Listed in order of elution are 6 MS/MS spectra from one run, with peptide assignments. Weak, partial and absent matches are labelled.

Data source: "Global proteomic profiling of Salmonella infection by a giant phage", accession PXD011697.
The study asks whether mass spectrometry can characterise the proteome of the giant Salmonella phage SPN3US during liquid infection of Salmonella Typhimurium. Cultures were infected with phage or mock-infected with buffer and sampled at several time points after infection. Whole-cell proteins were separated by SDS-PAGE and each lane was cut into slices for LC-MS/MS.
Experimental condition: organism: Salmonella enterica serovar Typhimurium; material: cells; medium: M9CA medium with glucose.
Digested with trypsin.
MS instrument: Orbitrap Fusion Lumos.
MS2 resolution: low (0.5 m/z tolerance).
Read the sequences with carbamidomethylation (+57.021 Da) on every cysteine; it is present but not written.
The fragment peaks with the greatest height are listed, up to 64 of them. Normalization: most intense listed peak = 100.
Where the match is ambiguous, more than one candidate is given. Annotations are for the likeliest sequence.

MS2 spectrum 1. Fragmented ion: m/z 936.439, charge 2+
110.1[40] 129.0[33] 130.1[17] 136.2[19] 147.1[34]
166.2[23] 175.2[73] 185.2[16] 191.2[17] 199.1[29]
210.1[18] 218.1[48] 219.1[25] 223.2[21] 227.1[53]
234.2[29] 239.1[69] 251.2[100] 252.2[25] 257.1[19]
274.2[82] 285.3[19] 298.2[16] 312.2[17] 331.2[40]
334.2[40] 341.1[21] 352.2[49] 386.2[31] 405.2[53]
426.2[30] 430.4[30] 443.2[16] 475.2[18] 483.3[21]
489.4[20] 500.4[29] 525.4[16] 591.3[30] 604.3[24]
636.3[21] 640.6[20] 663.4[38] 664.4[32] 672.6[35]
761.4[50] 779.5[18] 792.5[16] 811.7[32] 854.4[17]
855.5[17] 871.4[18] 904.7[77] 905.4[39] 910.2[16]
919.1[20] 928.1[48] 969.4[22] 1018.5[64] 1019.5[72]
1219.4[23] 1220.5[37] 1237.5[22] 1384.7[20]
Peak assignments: 175.2 -> y1 +R; 274.2 -> y2 +V; 500.4 -> y4 +PE; 663.4 -> y5 +Y; 792.5 -> y6 +E; 1018.5 -> y8 +PE; 811.7 -> y12²⁺; 251.2 -> b2 +LH; 352.2 -> b3 +T; 489.4 -> b4 +H; 636.3 -> b5 +F; 854.4 -> b6 +W(diox); 257.1 -> y2-NH3; 386.2 -> y3-NH3; 483.3 -> y4-NH3; 1219.4 -> y9-NH3; 234.2 -> b2-NH3; 334.2 -> b3-H2O; 223.2 -> a2; 110.1 -> immonium H; 136.2 -> immonium Y
Peptide: LHTHFW(diox)PEEYPEVR, strong, 90%
Mods: dioxidation on W6
Theoretical neutral mass: 1870.8638 Da
Neutral mass: 1870.863 Da

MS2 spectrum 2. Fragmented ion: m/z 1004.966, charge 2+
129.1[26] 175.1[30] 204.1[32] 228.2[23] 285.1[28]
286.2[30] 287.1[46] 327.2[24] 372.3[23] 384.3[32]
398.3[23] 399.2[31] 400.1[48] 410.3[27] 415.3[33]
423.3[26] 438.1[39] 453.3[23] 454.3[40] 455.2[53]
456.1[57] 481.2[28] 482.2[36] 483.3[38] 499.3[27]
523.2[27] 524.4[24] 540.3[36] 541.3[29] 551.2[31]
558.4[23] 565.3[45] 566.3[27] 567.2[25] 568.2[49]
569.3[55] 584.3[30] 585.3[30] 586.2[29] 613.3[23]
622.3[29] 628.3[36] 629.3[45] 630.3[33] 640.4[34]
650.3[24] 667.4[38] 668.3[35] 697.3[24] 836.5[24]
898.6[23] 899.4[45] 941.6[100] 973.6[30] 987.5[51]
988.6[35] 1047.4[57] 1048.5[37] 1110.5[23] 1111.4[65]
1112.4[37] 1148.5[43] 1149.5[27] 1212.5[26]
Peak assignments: 204.1 -> y2 +GK; 482.2 -> y4 +YN(deam); 629.3 -> y5 +M(ox); 899.4 -> y8 +GNV; 1111.4 -> y10 +PD; 1212.5 -> y11 +T; 585.3 -> b6; 898.6 -> b9 +VIT; 1110.5 -> b11 +PD; 129.1 -> y1-H2O; 454.3 -> b5-H2O; 455.2 -> b5-NH3; 568.2 -> b6-NH3; 667.4 -> b7-NH3; 1112.4 -> y10 iso1
Peptide: GENGNLVITPDGNVM(ox)YN(deam)GK, moderate, 75%; else GENGNLVITPDGN(deam)VM(ox)YNGK, very weak, 5%
Same sequence; the site is what is uncertain.
Neutral mass: 2007.917 Da

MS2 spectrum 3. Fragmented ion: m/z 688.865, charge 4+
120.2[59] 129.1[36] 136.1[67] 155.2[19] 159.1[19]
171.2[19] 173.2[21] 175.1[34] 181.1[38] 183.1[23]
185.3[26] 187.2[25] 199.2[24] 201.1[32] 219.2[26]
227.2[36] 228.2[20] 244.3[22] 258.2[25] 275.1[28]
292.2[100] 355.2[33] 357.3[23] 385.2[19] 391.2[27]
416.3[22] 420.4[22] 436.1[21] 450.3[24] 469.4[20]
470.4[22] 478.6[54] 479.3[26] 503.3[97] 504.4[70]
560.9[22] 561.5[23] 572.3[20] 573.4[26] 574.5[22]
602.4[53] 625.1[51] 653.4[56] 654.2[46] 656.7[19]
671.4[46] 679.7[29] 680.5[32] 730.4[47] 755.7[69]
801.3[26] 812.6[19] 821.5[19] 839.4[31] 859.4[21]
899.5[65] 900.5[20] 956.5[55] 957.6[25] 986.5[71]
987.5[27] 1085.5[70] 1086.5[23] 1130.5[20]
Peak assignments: 175.1 -> y1 +R; 173.2 -> y3²⁺ +AV; 416.3 -> y4 +A; 503.3 -> y5 +S; 602.4 -> y6 +V; 730.4 -> y7 +Q; 859.4 -> y8 +E; 956.5 -> y9 +P; 1130.5 -> y11 +SS; 199.2 -> b3²⁺ +(+26)-LKE; 839.4 -> b7; 420.4 -> b7²⁺; 560.9 -> b10²⁺ +PAL; 625.1 -> b11²⁺ +Q; 653.4 -> b12²⁺ +G; 755.7 -> b14²⁺ +FG; 120.2 -> immonium F; 136.1 -> immonium Y
Peptide: (+26)-LKEYHAAPALQGFGISSPEQVSAAVR, moderate, 75%
Neutral mass: 2751.431 Da

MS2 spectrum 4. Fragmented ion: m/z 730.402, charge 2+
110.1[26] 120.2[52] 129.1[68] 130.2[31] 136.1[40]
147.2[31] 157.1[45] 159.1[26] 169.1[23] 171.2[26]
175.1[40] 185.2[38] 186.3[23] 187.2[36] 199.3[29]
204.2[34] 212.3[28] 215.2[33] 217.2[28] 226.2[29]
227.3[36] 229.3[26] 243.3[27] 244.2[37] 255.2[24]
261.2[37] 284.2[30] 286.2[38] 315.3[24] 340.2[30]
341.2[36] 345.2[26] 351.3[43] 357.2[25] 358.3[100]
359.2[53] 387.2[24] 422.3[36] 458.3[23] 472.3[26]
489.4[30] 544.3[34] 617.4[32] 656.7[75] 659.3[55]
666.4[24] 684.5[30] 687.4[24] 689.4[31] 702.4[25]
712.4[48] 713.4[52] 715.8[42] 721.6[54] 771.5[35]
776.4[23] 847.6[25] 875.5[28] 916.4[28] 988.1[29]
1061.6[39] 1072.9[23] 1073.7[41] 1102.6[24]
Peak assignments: 147.2 -> y1 +K; 204.2 -> y2 +G; 351.3 -> y3 +F; 422.3 -> y4 +A; 689.4 -> y7 +PGI; 345.2 -> y7²⁺; 776.4 -> y8 +S; 847.6 -> y9 +A; 1073.7 -> y11 +IL; 261.2 -> b2 +M(ox)I; 387.2 -> b4 +S(-h2o)G; 684.5 -> b7 +ILA; 771.5 -> b8 +S; 129.1 -> y1-H2O; 243.3 -> b2-H2O; 666.4 -> b7-H2O; 472.3 -> a5; 721.6 -> precursor-H2O²⁺; 120.2 -> immonium F
Peptide: M(ox)IS(-h2o)GILASPGIAFGK, strong, 85%
Mods: oxidation on M1 and dehydration on S3
Theoretical neutral mass: 1458.7905 Da
Neutral mass: 1458.789 Da

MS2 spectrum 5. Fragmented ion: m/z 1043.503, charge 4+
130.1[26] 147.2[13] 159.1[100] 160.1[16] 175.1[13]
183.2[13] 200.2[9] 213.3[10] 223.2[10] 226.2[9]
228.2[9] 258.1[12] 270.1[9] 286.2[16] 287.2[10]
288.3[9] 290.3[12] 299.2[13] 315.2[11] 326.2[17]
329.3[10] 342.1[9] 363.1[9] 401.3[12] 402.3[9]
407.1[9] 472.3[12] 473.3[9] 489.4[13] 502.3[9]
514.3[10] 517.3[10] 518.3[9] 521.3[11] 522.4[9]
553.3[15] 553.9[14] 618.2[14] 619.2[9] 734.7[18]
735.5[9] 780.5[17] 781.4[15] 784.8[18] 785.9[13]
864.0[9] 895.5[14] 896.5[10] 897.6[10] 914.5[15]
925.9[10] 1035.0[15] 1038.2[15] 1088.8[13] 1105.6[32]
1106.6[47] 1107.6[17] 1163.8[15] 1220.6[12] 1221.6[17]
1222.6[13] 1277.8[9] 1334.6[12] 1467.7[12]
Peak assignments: 147.2 -> y1 +K; 407.1 -> y3 +FI; 1106.6 -> y10; 553.9 -> y10²⁺; 1221.6 -> y11 +D; 1334.6 -> y12 +I; 521.3 -> b9²⁺; 1105.6 -> b20²⁺; 130.1 -> y1-NH3; 223.2 -> a2; 159.1 -> immonium W; 1107.6 -> y10 iso1; 1222.6 -> y11 iso1
Peptide: SYPQHTIITEESGEHVGTDQDVQWVIDPLDGTTN(deam)FIK, weak, 55%; else SYPQHTIITEESGEHVGTDQDVQWVIDPLDGTTNFIK selected as M+1, very weak, 30%
Neutral mass: 4169.983 Da

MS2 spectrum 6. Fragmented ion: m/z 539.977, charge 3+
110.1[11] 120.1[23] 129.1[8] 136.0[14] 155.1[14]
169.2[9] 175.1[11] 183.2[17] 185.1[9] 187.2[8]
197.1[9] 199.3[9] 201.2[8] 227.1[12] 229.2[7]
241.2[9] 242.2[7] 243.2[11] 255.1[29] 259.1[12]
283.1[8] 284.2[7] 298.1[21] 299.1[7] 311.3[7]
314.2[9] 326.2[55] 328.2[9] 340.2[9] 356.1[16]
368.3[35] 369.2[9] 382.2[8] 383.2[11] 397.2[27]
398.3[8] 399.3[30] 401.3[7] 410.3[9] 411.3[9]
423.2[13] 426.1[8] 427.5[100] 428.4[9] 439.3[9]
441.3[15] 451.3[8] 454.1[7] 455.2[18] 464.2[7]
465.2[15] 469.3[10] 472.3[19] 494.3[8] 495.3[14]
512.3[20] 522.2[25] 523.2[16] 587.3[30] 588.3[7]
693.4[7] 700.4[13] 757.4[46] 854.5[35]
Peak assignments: 175.1 -> y1 +R; 401.3 -> y3 +LL; 201.2 -> y3²⁺; 472.3 -> y4 +A; 587.3 -> y5 +D; 700.4 -> y6 +I; 757.4 -> y7 +G; 854.5 -> y8 +P; 427.5 -> y8²⁺; 255.1 -> b2 +(+26)-VE; 368.3 -> b3 +I; 465.2 -> b4 +P; 693.4 -> b6 +ID; 227.1 -> a2; 340.2 -> a3; 369.2 -> b3 iso1; 588.3 -> y5 iso1
Peptide: (+26)-VEIPIDAPGIDALLR, strong, 90%
Mods: an acetaldehyde adduct on the N-terminus
Theoretical neutral mass: 1616.9138 Da
Neutral mass: 1616.909 Da